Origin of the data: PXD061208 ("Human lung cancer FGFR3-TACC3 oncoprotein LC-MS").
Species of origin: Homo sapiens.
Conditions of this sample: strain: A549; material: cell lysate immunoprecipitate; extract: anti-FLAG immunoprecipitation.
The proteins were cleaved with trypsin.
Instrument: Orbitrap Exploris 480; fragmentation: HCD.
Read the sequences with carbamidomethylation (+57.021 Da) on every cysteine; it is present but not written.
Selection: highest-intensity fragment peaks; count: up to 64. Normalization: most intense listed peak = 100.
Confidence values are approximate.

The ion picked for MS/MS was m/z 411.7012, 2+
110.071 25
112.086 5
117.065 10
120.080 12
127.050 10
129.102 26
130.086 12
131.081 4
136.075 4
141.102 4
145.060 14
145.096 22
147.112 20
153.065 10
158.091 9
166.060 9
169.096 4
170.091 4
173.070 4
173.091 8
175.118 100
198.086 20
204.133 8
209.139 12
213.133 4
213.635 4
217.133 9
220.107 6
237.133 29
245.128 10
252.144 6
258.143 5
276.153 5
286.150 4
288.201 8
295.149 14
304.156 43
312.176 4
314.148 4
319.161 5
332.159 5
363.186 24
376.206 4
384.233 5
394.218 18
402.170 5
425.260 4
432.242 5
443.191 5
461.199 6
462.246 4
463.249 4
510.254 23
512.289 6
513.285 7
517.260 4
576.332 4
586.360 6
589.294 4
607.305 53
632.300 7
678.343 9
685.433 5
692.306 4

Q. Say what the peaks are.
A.
147.112,y1 +K
276.153,y2 +E
363.186,y3 +S
510.254,y4 +F
607.305,y5 +P
304.156,y5^2
678.343,y6 +A
145.060,b2 +GS
129.102,y1-18
130.086,y1-17
258.143,y2-18
589.294,y5-18
295.149,y5-18^2
127.050,b2-18
198.086,b3-18
117.065,a2
314.148,int PFS-18
332.159,int PFS
461.199,int PFSE
120.080,imm(F)

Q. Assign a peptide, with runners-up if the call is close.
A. GSAPFSEK, probability 99%

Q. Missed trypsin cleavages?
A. No missed cleavages.

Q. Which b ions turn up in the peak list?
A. b2.